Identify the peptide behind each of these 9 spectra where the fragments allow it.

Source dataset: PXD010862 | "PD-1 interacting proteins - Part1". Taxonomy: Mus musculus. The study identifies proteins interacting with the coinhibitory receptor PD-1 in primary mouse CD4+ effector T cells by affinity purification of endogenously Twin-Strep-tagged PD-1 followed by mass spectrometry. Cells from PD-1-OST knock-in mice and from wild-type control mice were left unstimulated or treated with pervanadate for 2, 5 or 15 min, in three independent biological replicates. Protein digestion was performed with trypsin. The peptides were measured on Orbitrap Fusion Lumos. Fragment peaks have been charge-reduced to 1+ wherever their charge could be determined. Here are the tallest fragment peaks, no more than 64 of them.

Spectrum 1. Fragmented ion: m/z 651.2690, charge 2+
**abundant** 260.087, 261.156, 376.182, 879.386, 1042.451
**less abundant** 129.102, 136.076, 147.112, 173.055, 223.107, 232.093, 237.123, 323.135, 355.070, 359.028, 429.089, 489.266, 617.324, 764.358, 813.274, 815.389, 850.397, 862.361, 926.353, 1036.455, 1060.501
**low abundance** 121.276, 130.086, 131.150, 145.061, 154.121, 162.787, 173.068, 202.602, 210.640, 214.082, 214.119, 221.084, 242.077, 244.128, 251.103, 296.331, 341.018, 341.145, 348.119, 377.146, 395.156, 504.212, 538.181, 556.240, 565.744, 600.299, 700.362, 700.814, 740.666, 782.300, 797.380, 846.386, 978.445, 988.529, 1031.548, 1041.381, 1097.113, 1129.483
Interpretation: DGSYDM(+15.99)QIDNK, almost certain
Residues whose order the peaks leave open: D1-G2
Matched peaks: 879.386 (y7); 1042.451 (y8); 376.182 (y3); 261.156 (y2); 260.087 (b3); 136.076 (Imm-Y); 129.102 (y1-18); 764.358 (y6); 489.266 (y4); 617.324 (y5); 173.055 (b2); 232.093 (a3); 147.112 (y1); 862.361 (y7-17); 815.389 (y7-64); 223.107 (int SY-28); 813.274 (b7); 926.353 (b8); 556.240 (y9-18^2+); 1129.483 (y9); 700.362 (y6-64); 978.445 (y8-64); 244.128 (y2-17); 538.181 (b5); 504.212 (int DM(+15.99)QI); 242.077 (b3-18); 1041.381 (b9); 251.103 (int SY); 600.299 (y5-17); 145.061 (a2); 130.086 (y1-17)

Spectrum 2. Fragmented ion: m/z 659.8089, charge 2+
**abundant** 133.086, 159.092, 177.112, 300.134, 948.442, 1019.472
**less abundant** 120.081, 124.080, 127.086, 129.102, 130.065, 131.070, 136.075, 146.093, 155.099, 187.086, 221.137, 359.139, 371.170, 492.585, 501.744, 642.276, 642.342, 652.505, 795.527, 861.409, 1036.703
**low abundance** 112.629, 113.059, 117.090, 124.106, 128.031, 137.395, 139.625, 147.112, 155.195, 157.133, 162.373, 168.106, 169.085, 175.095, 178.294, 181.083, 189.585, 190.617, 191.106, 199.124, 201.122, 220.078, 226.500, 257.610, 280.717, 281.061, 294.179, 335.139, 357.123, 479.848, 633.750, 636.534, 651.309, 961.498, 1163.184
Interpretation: (+42.01)-AWASSFDAFFK, almost certain
Residues whose order the peaks leave open: A1-W2, S5-F9
Matched peaks: 948.442 (y8); 300.134 (b2); 1019.472 (y9); 159.092 (Imm-W); 861.409 (y7); 371.170 (b3); 120.081 (Imm-F); 129.102 (y1-18); 294.179 (y2); 147.112 (y1)

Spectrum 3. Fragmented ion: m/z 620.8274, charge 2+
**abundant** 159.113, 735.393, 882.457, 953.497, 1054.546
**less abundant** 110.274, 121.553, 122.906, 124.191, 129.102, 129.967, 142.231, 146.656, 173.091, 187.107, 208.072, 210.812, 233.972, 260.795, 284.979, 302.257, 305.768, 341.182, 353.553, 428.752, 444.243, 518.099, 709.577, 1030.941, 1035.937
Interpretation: SVTAFFNWLR, highly likely
Residues whose order the peaks leave open: S1-V2, F6-R10
Matched peaks: 882.457 (y6); 1054.546 (y8); 735.393 (y5); 159.113 (a2); 953.497 (y7); 187.107 (b2); 341.182 (b4-18); 173.091 (int TA)

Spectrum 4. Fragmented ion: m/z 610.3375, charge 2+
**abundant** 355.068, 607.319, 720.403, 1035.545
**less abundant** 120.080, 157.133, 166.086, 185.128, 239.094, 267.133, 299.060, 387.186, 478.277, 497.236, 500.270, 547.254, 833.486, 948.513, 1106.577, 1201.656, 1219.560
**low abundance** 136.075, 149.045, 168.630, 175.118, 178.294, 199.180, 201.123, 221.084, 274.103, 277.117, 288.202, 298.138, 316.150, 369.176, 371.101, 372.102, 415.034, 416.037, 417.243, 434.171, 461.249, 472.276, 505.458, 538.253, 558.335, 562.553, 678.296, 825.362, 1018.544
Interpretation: EKEILFTPSR, highly likely
Residues whose order the peaks leave open: E1-E3, F6-S9
Matched peaks: 720.403 (y6); 607.319 (y5); 833.486 (y7); 387.186 (b3); 120.080 (Imm-F); 500.270 (b4); 175.118 (y1); 472.276 (a4); 417.243 (y7^2+); 369.176 (b3-18)

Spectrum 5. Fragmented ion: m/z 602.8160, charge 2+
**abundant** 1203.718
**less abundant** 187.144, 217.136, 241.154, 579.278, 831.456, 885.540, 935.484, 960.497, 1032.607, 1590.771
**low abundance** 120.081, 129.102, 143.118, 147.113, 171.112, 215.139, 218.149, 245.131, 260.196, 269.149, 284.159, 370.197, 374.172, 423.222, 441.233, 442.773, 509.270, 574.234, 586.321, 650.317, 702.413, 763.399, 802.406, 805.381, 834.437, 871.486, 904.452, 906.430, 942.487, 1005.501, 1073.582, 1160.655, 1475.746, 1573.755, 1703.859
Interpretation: MLEENTNILK, almost certain
Residues whose order the peaks leave open: N5-I8
Matched peaks: 960.497 (y8); 217.136 (a2); 831.456 (y7); 1073.582 (y9); 245.131 (b2); 942.487 (y8-18); 702.413 (y6); 147.113 (y1); 374.172 (b3); 260.196 (y2); 129.102 (y1-18)

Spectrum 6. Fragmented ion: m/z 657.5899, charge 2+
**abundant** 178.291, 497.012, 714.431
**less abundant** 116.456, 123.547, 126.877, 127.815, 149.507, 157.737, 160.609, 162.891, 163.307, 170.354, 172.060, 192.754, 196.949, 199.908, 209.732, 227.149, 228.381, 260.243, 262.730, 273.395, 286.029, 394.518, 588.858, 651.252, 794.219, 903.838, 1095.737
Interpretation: no confident match

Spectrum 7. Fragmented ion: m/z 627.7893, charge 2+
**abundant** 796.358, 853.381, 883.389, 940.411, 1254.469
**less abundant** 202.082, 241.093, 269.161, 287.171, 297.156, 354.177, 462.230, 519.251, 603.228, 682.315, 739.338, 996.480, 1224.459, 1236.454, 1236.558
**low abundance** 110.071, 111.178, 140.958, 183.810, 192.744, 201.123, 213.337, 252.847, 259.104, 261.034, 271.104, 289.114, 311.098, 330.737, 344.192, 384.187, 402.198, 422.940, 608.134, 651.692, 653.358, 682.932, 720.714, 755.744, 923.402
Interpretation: no peptide assigned

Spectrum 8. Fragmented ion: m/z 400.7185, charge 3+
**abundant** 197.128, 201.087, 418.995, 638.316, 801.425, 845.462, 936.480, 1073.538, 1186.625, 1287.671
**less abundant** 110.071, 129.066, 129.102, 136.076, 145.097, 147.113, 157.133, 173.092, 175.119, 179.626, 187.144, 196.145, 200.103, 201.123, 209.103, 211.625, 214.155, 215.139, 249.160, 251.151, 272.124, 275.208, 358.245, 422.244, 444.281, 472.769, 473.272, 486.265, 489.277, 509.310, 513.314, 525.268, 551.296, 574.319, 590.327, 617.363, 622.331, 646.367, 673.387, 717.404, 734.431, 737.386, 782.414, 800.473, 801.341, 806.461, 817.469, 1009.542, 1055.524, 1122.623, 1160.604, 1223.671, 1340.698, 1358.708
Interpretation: no confident match

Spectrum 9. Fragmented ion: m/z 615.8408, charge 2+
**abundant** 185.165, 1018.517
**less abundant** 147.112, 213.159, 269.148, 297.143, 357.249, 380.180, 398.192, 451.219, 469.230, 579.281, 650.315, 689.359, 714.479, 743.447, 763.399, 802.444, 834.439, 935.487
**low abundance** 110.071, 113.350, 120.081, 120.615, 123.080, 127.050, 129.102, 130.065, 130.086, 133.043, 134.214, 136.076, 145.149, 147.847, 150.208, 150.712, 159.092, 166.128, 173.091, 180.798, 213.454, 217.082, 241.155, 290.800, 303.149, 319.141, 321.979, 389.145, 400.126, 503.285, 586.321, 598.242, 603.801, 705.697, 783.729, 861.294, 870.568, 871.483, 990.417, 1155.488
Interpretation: LVSELWDAGIK, highly likely
Residues whose order the peaks leave open: L1-V2, S3-E4, D7-I10
Matched peaks: 1018.517 (y9); 185.165 (a2); 689.359 (y6); 213.159 (b2); 802.444 (y7); 147.112 (y1); 129.102 (y1-18); 503.285 (y5); 217.082 (int SE); 159.092 (Imm-W); 130.086 (y1-17)